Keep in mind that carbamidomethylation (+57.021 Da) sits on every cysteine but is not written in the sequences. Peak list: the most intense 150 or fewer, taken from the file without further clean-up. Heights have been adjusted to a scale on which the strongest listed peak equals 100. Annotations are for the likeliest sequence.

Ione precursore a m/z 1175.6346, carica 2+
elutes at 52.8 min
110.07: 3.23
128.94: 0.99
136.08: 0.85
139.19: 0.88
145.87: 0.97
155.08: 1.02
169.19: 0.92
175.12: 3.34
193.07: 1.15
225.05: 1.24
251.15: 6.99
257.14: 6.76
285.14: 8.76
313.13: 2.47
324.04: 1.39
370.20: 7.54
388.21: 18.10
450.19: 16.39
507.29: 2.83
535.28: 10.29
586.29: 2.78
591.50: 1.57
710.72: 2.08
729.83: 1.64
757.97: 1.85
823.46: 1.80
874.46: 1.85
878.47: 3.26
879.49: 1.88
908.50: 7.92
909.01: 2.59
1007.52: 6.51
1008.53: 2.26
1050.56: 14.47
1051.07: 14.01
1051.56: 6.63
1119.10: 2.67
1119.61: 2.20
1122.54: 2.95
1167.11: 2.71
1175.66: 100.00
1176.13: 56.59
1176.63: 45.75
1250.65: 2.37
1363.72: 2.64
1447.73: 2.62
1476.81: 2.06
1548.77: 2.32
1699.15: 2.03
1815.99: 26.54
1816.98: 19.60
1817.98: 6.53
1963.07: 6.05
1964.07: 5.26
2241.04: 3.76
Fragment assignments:
175.12	y1 +R
878.47	y7
1007.52	y8 +E
1122.54	y9 +D
1250.65	y10 +K
1363.72	y11 +L
1476.81	y12 +L
1815.99	y15 +PLE
908.50	y15²⁺
1963.07	y16 +F
1050.56	y17²⁺ +H
1119.10	y18²⁺ +H
251.15	b2 +LH
388.21	b3 +H
535.28	b4 +F
874.46	b7 +PLE
370.20	b3-H2O
507.29	a4
1167.11	precursor-NH3²⁺
257.14	HF-CO internal
285.14	HF internal
110.07	immonium H
136.08	immonium Y
1008.53	y8 M+1
1051.07	y17²⁺ M+1
1051.56	y17²⁺ M+2
1119.61	y18²⁺ M+1
1816.98	y15 M+1
1817.98	y15 M+2
1964.07	y16 M+1
Top candidate: LHHFPLELLKDEGLQYLER - firm
PTMs: none
Elemental formula: C109H168N28O30
Calculated mass: 2349.2481 Da
Error: +2.8 ppm
Matched intensity: 45%
Protein's organism: Homo sapiens
Precursor neutral mass: 2349.255 Da

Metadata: The material is from Homo sapiens. MS/MS fragmentation: HCD.